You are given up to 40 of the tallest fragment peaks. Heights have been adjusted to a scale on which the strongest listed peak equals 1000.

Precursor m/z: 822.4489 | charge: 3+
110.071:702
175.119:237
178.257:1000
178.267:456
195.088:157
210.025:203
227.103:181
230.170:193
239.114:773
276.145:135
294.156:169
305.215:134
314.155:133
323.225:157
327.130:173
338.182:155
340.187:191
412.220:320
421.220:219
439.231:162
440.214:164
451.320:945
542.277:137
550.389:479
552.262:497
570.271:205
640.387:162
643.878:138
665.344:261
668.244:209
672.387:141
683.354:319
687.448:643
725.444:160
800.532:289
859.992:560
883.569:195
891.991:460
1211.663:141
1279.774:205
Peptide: HTVTMIPGDGIGPELM[Oxidation]LHVK[TMTpro] (confidence 0.85); or HTVTMIPGDGIGP[Oxidation]ELMLHVK[TMTpro] (confidence 0.10)
The peaks do not settle the modification site.
PTMs: oxidation on M16 and a TMTpro tag on K20 | Formula: C103[13C]7H182N26[15N]2O31S2 | Precursor mass error: +4.3 ppm | Explained intensity: 70% | Bonds covered: 11 of 19 | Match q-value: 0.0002 | Protein match: Isocitrate dehydrogenase [NAD] subunit gamma 1, mitochondrial (Idh3g, P70404) | Measured neutral mass: 2464.325 Da | Residues the ladder does not order: H1-T2, P7-I11, P13-M16
Peak labels under the best match: [(451.320, "y(1)"), (239.114, "b(2)"), (110.071, "immonium H"), (687.448, "y(3)"), (859.992, "y(14)-64^2+"), (552.262, "b(5)-18"), (550.389, "y(2)"), (891.991, "y(14)^2+"), (683.354, "b(6)"), (800.532, "y(4)"), (665.344, "b(6)-18"), (421.220, "b(4)-18"), (570.271, "b(5)"), (1279.774, "y(9)-64"), (883.569, "y(5)-64"), (340.187, "int PEL"), (227.103, "int PE"), (327.130, "int PGDG"), (440.214, "int PGDGI"), (439.231, "b(4)"), (640.387, "y(9)-64^2+"), (338.182, "b(3)"), (672.387, "y(9)^2+"), (643.878, "y(8)^2+"), (542.277, "a(5)"), (305.215, "intact tag")]

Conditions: Sample species: Mus musculus. Conditions of this sample: material: heart. Protein cleavage by trypsin. The measurements used Orbitrap Fusion Lumos as the mass spectrometer and HCD for fragmentation.